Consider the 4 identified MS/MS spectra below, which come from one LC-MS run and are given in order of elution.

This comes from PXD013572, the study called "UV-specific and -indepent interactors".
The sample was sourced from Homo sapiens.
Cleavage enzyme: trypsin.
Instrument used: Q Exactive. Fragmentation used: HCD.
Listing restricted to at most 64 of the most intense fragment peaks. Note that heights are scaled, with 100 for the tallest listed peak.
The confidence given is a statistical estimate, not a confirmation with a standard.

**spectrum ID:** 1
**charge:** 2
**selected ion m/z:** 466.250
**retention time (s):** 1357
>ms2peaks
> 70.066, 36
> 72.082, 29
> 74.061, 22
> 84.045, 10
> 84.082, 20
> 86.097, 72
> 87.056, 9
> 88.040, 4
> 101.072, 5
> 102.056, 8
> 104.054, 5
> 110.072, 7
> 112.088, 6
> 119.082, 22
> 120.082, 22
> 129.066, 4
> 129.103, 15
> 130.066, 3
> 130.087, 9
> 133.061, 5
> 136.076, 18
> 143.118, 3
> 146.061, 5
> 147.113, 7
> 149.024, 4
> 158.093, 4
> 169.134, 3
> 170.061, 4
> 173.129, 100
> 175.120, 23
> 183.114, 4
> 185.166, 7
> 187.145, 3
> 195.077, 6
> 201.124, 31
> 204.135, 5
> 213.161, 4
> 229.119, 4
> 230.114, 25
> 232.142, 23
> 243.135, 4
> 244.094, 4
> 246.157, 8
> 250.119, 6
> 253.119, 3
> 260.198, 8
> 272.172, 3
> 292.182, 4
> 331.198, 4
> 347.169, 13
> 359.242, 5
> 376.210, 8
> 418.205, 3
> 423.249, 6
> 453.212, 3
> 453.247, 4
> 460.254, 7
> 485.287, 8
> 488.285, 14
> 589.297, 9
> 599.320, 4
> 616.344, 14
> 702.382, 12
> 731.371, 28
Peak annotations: 84.045 is imm. E-18, 86.097 is imm. L/I, 88.040 is imm. D, 101.072 is imm. Q, 102.056 is imm. E, 112.088 is imm. R-17, 158.093 is y1-17, 173.129 is a2, 175.120 is y1, 183.114 is b2-18, 201.124 is b2, 246.157 is y2, 359.242 is y3, 488.285 is y4, 599.320 is y5-17, 616.344 is y5, 731.371 is y6
Top candidate: SLDQEIAR, very high

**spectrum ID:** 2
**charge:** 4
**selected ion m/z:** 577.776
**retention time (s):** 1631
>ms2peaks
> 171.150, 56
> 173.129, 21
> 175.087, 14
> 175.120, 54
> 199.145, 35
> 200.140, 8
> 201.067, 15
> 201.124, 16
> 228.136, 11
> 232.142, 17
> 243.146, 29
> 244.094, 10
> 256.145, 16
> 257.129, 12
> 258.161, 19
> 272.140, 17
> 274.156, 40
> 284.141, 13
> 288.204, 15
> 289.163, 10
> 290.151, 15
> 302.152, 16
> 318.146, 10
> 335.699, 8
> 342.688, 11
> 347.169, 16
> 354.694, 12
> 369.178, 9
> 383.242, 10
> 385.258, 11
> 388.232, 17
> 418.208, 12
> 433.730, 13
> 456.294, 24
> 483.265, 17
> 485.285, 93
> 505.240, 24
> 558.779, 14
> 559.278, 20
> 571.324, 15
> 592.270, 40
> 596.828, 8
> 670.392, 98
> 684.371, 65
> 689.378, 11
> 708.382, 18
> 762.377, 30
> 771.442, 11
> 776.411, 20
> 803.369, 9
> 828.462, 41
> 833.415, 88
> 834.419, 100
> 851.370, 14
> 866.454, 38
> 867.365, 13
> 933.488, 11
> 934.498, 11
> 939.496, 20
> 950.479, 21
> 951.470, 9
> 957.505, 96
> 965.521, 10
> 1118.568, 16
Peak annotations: 175.120 is y1, 288.204 is y2, 354.694 is y6^2, 385.258 is y3, 433.730 is y8^2, 456.294 is y4, 483.265 is y9^2, 571.324 is y5, 596.828 is y11^2, 708.382 is y6, 833.415 is y15^2, 866.454 is y8, 965.521 is y9
Top candidate: M[Dioxidation]HDLNTDQENLVGTHDAPIR, high

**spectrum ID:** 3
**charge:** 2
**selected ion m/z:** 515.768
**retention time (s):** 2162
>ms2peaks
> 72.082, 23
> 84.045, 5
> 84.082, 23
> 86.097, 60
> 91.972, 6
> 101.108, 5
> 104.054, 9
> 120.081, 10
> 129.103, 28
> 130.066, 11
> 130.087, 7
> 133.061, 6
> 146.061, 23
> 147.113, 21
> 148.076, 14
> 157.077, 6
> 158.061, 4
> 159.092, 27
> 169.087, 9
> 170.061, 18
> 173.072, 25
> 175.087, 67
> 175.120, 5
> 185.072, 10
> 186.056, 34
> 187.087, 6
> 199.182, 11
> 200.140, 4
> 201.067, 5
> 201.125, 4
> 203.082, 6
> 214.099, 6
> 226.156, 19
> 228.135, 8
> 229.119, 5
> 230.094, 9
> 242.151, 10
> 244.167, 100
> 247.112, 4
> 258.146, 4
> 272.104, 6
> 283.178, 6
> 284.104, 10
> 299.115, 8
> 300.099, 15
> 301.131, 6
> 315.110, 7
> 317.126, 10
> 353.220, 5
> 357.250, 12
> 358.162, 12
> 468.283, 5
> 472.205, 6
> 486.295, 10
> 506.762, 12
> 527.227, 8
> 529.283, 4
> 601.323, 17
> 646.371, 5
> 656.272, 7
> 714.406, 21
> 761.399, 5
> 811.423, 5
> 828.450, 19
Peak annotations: 84.045 is imm. E-18, 84.082 is imm. K-17, 86.097 is imm. L/I, 101.108 is imm. K, 129.103 is y1-18, 130.087 is y1-17, 147.113 is y1, 159.092 is imm. W, 175.087 is a1, 200.140 is int(NL-28), 201.125 is int(LD-28), 226.156 is y2-18, 228.135 is int(NL), 229.119 is int(LD), 244.167 is y2, 299.115 is b2-18, 300.099 is b2-17, 317.126 is b2, 357.250 is y3, 358.162 is int(LDE), 468.283 is y4-18, 472.205 is int(NLDE), 486.295 is y4, 506.762 is precursor-18^2, 527.227 is b4-18, 601.323 is y5, 656.272 is b5-18, 714.406 is y6, 811.423 is y7-17, 828.450 is y7
Top candidate: W[Oxidation]NLDELPK, high

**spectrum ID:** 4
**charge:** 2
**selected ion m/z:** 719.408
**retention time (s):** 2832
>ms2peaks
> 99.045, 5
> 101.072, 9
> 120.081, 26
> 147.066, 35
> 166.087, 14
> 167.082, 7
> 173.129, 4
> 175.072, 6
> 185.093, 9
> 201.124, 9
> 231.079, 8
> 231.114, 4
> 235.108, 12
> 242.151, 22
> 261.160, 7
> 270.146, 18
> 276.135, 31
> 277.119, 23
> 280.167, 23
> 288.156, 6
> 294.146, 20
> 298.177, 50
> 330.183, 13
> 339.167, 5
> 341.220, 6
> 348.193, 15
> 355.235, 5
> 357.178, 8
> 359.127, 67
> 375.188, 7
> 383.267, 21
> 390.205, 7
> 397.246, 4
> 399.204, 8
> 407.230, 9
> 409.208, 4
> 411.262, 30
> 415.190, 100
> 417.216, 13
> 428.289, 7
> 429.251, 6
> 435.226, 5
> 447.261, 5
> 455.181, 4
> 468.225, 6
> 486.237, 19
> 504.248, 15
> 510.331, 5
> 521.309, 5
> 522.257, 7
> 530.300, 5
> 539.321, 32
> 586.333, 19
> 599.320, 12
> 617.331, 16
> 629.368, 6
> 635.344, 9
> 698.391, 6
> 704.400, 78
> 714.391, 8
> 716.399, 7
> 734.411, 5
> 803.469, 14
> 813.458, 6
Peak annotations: 101.072 is imm. Q, 120.081 is imm. F, 166.087 is y1, 175.072 is b2, 270.146 is b3-18, 276.135 is y2-18, 277.119 is y2-17, 280.167 is int(PSL-18), 288.156 is b3, 294.146 is y2, 298.177 is int(PSL), 330.183 is int(LSF-18), 348.193 is int(LSF), 355.235 is int(LLQ), 357.178 is b4-18, 375.188 is b4, 390.205 is y3-17, 397.246 is int(LVPS), 407.230 is y3, 411.262 is int(PSLL), 435.226 is int(SLSF), 447.261 is int(SFLV), 504.248 is b5-18, 522.257 is b5, 539.321 is int(PSLLQ), 617.331 is b6-18, 635.344 is b6, 704.400 is y6, 716.399 is b7-18, 734.411 is b7, 803.469 is y7, 813.458 is b8-18
Top candidate: SSLSFLVPSLLQF, very high